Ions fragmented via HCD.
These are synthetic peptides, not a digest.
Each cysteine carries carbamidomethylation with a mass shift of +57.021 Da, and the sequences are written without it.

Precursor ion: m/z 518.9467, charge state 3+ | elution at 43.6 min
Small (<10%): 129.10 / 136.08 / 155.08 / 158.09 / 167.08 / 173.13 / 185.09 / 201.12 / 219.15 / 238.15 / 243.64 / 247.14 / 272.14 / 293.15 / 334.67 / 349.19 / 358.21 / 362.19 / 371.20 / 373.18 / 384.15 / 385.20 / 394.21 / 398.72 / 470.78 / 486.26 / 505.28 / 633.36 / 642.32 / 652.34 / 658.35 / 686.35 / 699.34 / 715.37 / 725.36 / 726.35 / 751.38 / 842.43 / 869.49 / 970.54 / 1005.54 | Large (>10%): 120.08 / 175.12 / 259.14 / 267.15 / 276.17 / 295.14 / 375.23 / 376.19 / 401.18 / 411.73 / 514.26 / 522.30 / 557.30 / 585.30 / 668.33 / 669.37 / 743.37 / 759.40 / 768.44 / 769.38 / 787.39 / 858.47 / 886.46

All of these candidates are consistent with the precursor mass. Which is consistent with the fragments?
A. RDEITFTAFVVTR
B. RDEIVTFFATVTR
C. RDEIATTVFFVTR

Best fit: C
Matching the b and y ions to the spectrum gives 6 for A, 6 for B and 16 for C.

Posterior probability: 0.99
Peak labels: 120.08 imm(F) | 158.09 y1-NH3 | 173.13 int TV-CO | 175.12 y1 | 201.12 int TV | 219.15 int VF-CO | 247.14 int VF | 259.14 y2-NH3 | 267.15 int FF-CO | 272.14 b2 | 276.17 y2 | 293.15 b5(2+) | 295.14 int FF | 334.67 b6-H2O(2+) | 358.21 y3-NH3 | 373.18 a3 | 375.23 y3 | 384.15 b3-NH3 | 385.20 b7-H2O(2+) | 394.21 int VFF | 401.18 b3 | 486.26 a4 | 505.28 y4-NH3 | 514.26 b4 | 522.30 y4 | 557.30 a5 | 585.30 b5 | 652.34 y5-NH3 | 658.35 a6 | 668.33 b6-H2O | 669.37 y5 | 686.35 b6 | 759.40 a7 | 768.44 y6 | 769.38 b7-H2O | 787.39 b7 | 858.47 a8 | 869.49 y7 | 886.46 b8 | 970.54 y8